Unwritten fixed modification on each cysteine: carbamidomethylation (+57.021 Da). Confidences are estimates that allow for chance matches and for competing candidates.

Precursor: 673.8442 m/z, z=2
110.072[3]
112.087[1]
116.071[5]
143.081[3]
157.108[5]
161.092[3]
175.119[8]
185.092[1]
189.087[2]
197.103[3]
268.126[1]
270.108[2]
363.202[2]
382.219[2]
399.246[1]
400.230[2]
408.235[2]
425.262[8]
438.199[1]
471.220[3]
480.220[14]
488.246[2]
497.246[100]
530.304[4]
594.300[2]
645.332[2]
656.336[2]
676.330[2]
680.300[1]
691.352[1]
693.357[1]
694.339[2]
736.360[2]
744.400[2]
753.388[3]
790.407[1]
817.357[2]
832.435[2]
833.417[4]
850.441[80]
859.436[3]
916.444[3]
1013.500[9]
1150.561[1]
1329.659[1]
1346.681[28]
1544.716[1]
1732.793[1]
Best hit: RGPADPPPAPSER (very strong)
Modified residues: none
Matched intensity: 80%
Bonds covered: 6 of 12
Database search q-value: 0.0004
Order not fixed by the main ion series: R1-A4, P8-A9, P10-E12
Peaks accounted for:
- R-NH3 immonium, 112.087
- y(1)-H2O, 157.108
- y(1), 175.119
- int PS, 185.092
- b(2)-NH3, 197.103
- int PPPA, 363.202
- b(4), 382.219
- y(4)-NH3, 471.220
- b(5)-NH3, 480.220
- y(4), 488.246
- b(5), 497.246
- b(6), 594.300
- y(6), 656.336
- b(7), 691.352
- y(7)-NH3, 736.360
- y(7), 753.388
- y(8)-H2O, 832.435
- y(8)-NH3, 833.417
- y(8), 850.441
- b(9), 859.436
- p, 1346.681

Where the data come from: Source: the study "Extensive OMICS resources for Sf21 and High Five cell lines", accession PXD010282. Organisms in this study: Spodoptera frugiperda and Trichoplusia ni. Recorded for this sample: strain: Sf21; material: cells; extract: tryptic peptides, high pH reversed-phase prefractionated; method: MaxQuant Andromeda peak list, HCD FTMS. Proteins were digested with trypsin. Multiply charged fragments may be listed at their singly charged m/z, since the data were charge-deconvoluted.